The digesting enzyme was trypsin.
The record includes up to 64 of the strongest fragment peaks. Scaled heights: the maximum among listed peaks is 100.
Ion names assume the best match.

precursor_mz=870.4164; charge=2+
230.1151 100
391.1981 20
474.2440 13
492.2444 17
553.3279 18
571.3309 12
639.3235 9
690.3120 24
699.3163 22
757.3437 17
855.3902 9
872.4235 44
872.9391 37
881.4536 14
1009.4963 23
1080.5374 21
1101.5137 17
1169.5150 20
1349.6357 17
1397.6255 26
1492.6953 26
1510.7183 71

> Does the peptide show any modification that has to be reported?
Yes, list deamidation on N11.

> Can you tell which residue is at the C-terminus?
Asparagine, i.e. N.

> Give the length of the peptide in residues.
The peptide is 15 residues long.

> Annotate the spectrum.
230.1151: y2 +PN, 1101.5137: y10, 1349.6357: y12 +TF, 391.1981: b3 +NLY, 492.2444: b4 +T, 639.3235: b5 +F, 881.4536: b7 +KN, 1009.4963: b8 +Q, 1080.5374: b9 +A, 1397.6255: b12 +SN[+0.9840]D, 699.3163: b12^2+, 1510.7183: b13 +L, 474.2440: b4-H2O, 690.3120: b12-H2O^2+, 1492.6953: b13-H2O

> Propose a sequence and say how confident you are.
NLYTFKNQASN[+0.9840]DLPN
ID confidence: 0.90

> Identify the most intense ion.
The signal at m/z 230.1151 is annotated y2: the last 2 residues (PN), charge 1+.

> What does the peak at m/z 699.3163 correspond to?
At m/z 699.3163 the ion is b12^2+, which denotes the first 12 residues (NLYTFKNQASND), charge 2+.